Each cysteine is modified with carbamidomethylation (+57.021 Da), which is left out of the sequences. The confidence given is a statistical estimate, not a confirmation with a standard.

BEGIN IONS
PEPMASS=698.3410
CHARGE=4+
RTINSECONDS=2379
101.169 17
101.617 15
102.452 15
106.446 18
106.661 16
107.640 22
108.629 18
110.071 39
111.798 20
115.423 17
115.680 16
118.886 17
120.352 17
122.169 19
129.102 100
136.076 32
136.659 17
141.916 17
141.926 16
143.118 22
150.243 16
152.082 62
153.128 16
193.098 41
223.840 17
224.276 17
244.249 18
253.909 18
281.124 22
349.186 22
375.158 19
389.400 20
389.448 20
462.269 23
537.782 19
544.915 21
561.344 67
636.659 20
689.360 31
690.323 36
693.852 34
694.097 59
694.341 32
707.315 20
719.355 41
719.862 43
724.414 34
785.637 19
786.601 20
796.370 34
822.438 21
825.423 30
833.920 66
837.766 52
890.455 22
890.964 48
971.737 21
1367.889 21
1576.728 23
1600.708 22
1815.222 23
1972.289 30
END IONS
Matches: {"[+42.0106]-HTTDLDASKITQGQFDEHYVLSSR": "very likely"}
Modifications: acetylation on the N-terminus
Elemental formula: C120H184N34O43
Calculated monoisotopic mass: 2789.3257 Da
Mass error: +3.3 ppm
Backbone bonds with an ion: 9 of 23
Protein's organism: Homo sapiens
Precursor neutral mass: 2789.335 Da
Stretches of unproven order: H1-T2, T3-D6, A7-S8, I10-Q12, G13-H18, S22-R24
Assignments: immonium H = 110.07 | immonium Y = 136.08 | a1 = 152.08 | b2 = 281.12 | y3 = 349.19 | y4 = 462.27 | y5 = 561.34 | y16³⁺ = 636.66 | y18³⁺ = 689.36 | parent-H2O⁴⁺ = 693.85 | parent-NH3⁴⁺ = 694.10 | b6-H2O = 707.32 | y12²⁺ = 719.36 | y12²⁺ M+1 = 719.86 | y6 = 724.41 | y15²⁺ = 890.46

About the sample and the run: Sample: Homo sapiens. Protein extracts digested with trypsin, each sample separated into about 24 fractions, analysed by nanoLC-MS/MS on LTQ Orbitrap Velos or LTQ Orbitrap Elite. The enzyme used for digestion was trypsin. Frag. method: HCD.